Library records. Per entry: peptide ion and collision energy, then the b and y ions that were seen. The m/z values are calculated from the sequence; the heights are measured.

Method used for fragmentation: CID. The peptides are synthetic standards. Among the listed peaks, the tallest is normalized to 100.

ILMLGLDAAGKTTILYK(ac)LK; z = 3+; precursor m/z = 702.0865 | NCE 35
227.175 5 b_2
260.197 1 y_2
358.216 6 b_3
410.271 2 y_6²⁺
430.302 5 y_3
460.794 1 y_7²⁺
471.300 5 b_4
511.318 1 y_8²⁺
528.321 2 b_5
542.315 1 b_11²⁺
593.366 27 y_4
603.876 4 y_10²⁺
639.395 2 y_11²⁺
641.405 3 b_6
643.363 10 b_13²⁺
674.914 3 y_12²⁺
706.450 2 y_5
732.427 7 y_13²⁺
756.432 13 b_7
788.969 7 y_14²⁺
817.480 21 y_15²⁺
819.534 12 y_6
827.470 3 b_8
837.979 2 b_16²⁺
874.022 27 y_16²⁺
898.507 3 b_9
920.582 5 y_7
923.031 3 b_17²⁺
939.542 100 y_17²⁺
955.528 1 b_10
979.573 6 b_18²⁺
996.084 8 y_18²⁺
1021.629 2 y_8
1083.623 2 b_11
1184.671 1 b_12
1285.718 2 b_13

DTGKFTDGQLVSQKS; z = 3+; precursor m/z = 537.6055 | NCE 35
201.603 4 b_4²⁺
217.082 8 b_2
225.121 1 y_4²⁺
234.145 6 y_2
275.137 7 b_5²⁺
325.661 1 b_6²⁺
331.198 12 y_6²⁺
362.203 8 y_3
383.174 4 b_7²⁺
395.227 3 y_7²⁺
402.198 17 b_4
411.685 5 b_8²⁺
423.738 6 y_8²⁺
449.235 91 y_4
475.714 35 b_9²⁺
481.251 16 y_9²⁺
531.775 4 y_10²⁺
548.304 61 y_5
549.267 23 b_5
581.791 83 b_11²⁺
605.309 3 y_11²⁺
625.307 12 b_12²⁺
650.314 5 b_6
661.388 22 y_6
669.357 6 y_12²⁺
689.336 24 b_13²⁺
697.867 36 y_13²⁺
748.391 2 y_14²⁺
753.383 100 b_14²⁺
765.341 6 b_7
789.446 1 y_7
822.363 4 b_8
846.468 3 y_8
950.421 21 b_9
1063.505 8 b_10
1162.574 2 b_11

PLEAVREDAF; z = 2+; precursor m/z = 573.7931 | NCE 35
166.086 6 y_1
211.144 27 b_2
237.123 6 y_2
340.187 25 b_3
352.150 1 y_3
368.685 2 y_6²⁺
398.222 4 b_7²⁺
411.224 20 b_4
455.735 51 b_8²⁺
468.725 4 y_8²⁺
481.193 4 y_4
491.254 71 b_9²⁺
510.292 12 b_5
525.267 3 y_9²⁺
637.294 32 y_5
666.393 9 b_6
736.362 27 y_6
795.436 5 b_7
807.400 48 y_7
910.463 17 b_8
936.442 100 y_8
981.500 25 b_9
1049.526 15 y_9

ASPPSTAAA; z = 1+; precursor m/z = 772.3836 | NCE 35
541.262 4 b_6
612.299 17 b_7
614.314 100 y_7
683.336 24 b_8

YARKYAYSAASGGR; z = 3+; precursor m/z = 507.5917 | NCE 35
175.119 16 y_1
224.119 1 y_5²⁺
232.140 1 y_2
235.108 5 b_2
289.162 10 y_3
303.154 4 y_7²⁺
341.687 6 b_5²⁺
376.194 41 y_4
377.206 15 b_6²⁺
384.685 4 y_8²⁺
391.209 5 b_3
420.204 5 y_9²⁺
447.231 62 y_5
458.737 55 b_7²⁺
501.736 37 y_10²⁺
502.253 1 b_8²⁺
518.268 37 y_6
519.304 13 b_4
537.772 22 b_9²⁺
565.783 8 y_11²⁺
573.291 23 b_10²⁺
605.300 100 y_7
616.807 13 b_11²⁺
643.834 9 y_12²⁺
645.317 5 b_12²⁺
673.828 5 b_13²⁺
679.352 2 y_13²⁺
682.367 16 b_5
753.404 14 b_6
768.363 11 y_8
839.401 4 y_9
916.468 7 b_7
1003.500 1 b_8